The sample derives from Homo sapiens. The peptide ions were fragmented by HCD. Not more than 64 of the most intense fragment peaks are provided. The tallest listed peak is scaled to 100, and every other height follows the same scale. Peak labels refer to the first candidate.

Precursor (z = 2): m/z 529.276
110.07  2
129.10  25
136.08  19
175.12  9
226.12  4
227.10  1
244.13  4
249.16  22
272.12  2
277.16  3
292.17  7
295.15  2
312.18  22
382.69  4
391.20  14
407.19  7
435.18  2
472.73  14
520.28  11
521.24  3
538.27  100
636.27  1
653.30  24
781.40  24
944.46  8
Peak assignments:
y1	175.12
y2	312.18
y4	538.27
y5	653.30
y6	781.40
y6++	391.20
y7	944.46
y7++	472.73
b2	277.16
b4	520.28
y2-NH3	295.15
y4-NH3	521.24
y5-NH3	636.27
y6-NH3++	382.69
a2	249.16
internal PE	227.10
internal KD	244.13
internal YK	292.17
internal YKD	407.19
Imm-H	110.07
Imm-Y	136.08
Proposed sequence: IYKDPEHR (99%)
Cleavages seen: 6 of 7
Observed mass: 1056.537 Da
Order not shown by the fragments: P5-E6